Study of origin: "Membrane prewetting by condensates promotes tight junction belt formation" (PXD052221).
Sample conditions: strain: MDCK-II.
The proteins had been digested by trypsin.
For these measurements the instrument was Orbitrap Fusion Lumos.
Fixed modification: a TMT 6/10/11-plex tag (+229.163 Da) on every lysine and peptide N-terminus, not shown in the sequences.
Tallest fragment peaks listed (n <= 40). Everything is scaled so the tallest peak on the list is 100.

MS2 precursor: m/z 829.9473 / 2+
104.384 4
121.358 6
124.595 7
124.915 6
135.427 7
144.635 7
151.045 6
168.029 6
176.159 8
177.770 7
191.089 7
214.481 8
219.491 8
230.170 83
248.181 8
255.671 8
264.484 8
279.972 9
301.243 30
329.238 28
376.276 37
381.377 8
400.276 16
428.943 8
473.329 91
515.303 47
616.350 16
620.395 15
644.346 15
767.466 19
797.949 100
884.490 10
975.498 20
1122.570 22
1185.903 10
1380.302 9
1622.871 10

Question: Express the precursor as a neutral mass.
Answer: Multiplying (m/z − 1.00728) by 2 gives a neutral mass of 1657.880 Da.

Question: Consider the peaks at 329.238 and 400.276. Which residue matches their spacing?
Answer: The step is 71.038; alanine (A) has residue mass 71.037 and matches it.

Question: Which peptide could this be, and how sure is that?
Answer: VADEM[+15.9949]TFFPK
Reliability: 99%

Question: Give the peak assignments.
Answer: intact tag 230.170, a1+ 301.243, b1+ 329.238, y1+ 376.276, b2+ 400.276, y2+ 473.329, b3+ 515.303, a4+ 616.350, y3+ 620.395, b4+ 644.346, y4+ 767.466, precursor-CH4SO++ 797.949, b7-CH4SO+ 975.498, b8-CH4SO+ 1122.570

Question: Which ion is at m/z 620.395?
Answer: At m/z 620.395: y3+, corresponding to the last 3 residues (FPK), charge 1+.